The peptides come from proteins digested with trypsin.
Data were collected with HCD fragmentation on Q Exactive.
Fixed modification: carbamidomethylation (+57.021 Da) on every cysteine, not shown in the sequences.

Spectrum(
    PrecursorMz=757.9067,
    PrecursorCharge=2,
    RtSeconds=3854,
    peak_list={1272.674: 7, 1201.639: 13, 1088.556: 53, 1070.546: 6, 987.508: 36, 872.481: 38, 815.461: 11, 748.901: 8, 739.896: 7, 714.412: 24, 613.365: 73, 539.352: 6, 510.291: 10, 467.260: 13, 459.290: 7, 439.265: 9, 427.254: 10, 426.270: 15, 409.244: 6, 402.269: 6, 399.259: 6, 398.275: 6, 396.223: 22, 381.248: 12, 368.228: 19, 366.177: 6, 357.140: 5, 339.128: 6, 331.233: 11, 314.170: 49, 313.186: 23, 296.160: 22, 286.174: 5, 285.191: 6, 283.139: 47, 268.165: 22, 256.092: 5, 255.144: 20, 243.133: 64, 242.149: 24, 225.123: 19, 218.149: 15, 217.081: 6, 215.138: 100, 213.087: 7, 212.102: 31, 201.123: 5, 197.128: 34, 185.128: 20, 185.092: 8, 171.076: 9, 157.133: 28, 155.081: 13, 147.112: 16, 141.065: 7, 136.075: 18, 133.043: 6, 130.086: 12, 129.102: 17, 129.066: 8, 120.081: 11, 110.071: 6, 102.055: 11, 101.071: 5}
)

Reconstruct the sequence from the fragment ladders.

The precursor at m/z 757.9067, charge 2+, has a neutral mass of 1513.799 Da.

y ions: C-terminus first, starting mass water plus a proton (19.018):
y1 147.112: +128.094 = K
y2 218.149: +71.037 = A
y3 331.233: +113.084 = L/I
y4 402.269: +71.036 = A
y5 459.290: +57.021 = G
y7 613.365: +154.075 = a gap that fits G + P (order open)
y8 714.412: +101.047 = T
y9 815.461: +101.049 = T
y10 872.481: +57.020 = G
y11 987.508: +115.027 = D
y12 1088.556: +101.048 = T
y13 1201.639: +113.083 = L/I
y14 1272.674: +71.035 = A
MH+ - last y ion: 242.13 = a gap that fits E + L/I, or K + N (order open)

Series: b; read from: N-terminus; start: a proton (1.007):
b2 243.133: +242.126 = a gap that fits E + L/I, or K + N (order open)
b3 314.170: +71.037 = A
b4 427.254: +113.084 = L/I

These singly charged ions give only part of the sequence: (242.126 Da)ALTDGTT(154.075 Da)GALAK. Mass does not tell L from I, so L stands for either.

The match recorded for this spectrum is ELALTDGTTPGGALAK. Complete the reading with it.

242.126: EL, 242.127 by calculation
154.075: PG, 154.074 by calculation
Whole peptide: calculated 1513.799 Da, measured 1513.799.

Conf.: very high
Marked peaks: 215.14 (a2); 613.37 (y7); 243.13 (b2); 1088.56 (y12); 314.17 (b3); 283.14 (int. PGGA); 872.48 (y10); 987.51 (y11); 212.10 (int. PGG); 157.13 (int. LA-CO); 714.41 (y8); 242.15 (int. GAL); 313.19 (int. GALA); 396.22 (int. PGGAL); 296.16 (b3-H2O); 185.13 (int. LA); 225.12 (b2-H2O); 129.10 (y1-H2O); 147.11 (y1); 218.15 (y2); 155.08 (int. PG); 1201.64 (y13); 467.26 (int. PGGALA); 130.09 (y1-NH3); 331.23 (y3); 815.46 (y9); 102.06 (a1); 427.25 (b4); 510.29 (b5-H2O); 129.07 (int. GA); 748.90 (parent-H2O^2+); 1272.67 (y14); 459.29 (y5); 217.08 (int. TD); 409.24 (b4-H2O); 399.26 (a4); 402.27 (y4); 1070.55 (y12-H2O); 101.07 (int. GA-CO); 286.17 (a3); 201.12 (y2-NH3)